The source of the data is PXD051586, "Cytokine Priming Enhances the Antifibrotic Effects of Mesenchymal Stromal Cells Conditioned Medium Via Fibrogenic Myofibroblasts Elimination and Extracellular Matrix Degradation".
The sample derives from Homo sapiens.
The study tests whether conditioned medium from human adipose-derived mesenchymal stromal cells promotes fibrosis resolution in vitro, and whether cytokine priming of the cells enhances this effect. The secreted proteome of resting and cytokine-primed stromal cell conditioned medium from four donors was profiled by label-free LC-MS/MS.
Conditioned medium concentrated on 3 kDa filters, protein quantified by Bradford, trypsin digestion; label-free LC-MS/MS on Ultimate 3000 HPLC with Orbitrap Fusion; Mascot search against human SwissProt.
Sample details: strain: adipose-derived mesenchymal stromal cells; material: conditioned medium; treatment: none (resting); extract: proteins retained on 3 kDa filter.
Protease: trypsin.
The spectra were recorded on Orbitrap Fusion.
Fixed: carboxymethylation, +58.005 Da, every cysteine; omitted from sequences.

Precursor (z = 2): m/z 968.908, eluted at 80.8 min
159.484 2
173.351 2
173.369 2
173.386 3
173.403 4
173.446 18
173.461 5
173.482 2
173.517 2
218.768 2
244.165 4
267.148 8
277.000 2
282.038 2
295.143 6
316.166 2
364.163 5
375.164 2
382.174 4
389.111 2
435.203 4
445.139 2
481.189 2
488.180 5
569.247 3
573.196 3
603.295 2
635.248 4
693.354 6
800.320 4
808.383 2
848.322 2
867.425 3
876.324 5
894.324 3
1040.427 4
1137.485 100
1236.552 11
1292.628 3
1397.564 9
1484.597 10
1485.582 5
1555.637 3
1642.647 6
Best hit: FFSASCVPCADQSSFPK, almost certain, 99%
Modifications: only the fixed ones; Chemical formula: C85H121N19O29S2; Intensity explained: 68%; Source protein: Serotransferrin (TF, Q29443); Protein positions: 171-187; Organism: Bos taurus
Fragment ions: 244.165 [y2]; 693.354 [y6]; 808.383 [y7]; 1040.427 [y9]; 1137.485 [y10]; 569.247 [y10++]; 1236.552 [y11]; 1397.564 [y12]; 1484.597 [y13]; 1555.637 [y14]; 295.143 [b2]; 382.174 [b3]; 800.320 [b7]; 364.163 [b3-H2O]; 435.203 [b4-H2O]; 267.148 [a2]; 445.139 [PCAD internal]; 573.196 [PCADQ internal]